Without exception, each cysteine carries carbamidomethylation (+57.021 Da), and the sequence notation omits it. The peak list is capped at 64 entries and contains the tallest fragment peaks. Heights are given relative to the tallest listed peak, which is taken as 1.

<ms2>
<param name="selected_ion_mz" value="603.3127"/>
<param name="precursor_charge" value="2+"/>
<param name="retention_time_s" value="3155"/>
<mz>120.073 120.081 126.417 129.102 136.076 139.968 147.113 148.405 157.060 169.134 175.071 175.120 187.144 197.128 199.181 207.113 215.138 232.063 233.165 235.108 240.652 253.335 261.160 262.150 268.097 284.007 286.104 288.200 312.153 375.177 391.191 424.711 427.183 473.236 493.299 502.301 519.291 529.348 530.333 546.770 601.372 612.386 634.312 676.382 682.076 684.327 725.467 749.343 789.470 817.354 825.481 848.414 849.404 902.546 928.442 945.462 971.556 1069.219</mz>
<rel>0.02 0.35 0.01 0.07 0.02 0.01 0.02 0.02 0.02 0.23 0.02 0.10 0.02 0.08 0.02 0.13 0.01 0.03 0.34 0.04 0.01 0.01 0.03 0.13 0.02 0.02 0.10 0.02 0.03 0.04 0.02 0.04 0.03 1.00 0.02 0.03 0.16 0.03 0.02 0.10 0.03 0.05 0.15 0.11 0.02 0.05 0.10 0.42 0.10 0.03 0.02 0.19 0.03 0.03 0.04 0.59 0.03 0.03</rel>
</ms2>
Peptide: LFPVDDKESR
How sure: 0.99
Modified residues: none
Precursor error: +1.7 ppm
Share of listed intensity explained: 74%
Bond coverage: 9 of 9
Protein match: Chromodomain-helicase-DNA-binding protein 1-like (CHD1L, Q86WJ1)
Protein's organism: Homo sapiens
Measured neutral mass: 1204.611 Da
Peak annotations: 175.120 (y1 +R); 262.150 (y2 +S); 391.191 (y3 +E); 519.291 (y4 +K); 634.312 (y5 +D); 749.343 (y6 +D); 375.177 (y6^2); 848.414 (y7 +V); 424.711 (y7^2); 945.462 (y8 +P); 473.236 (y8^2); 546.770 (y9^2 +F); 261.160 (b2 +LF); 928.442 (y8-NH3); 233.165 (a2); 169.134 (internal PV-CO); 197.128 (internal PV); 312.153 (internal PVD); 427.183 (internal PVDD); 120.081 (F immonium)

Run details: The sample material stems from Homo sapiens. Acquired with HCD fragmentation.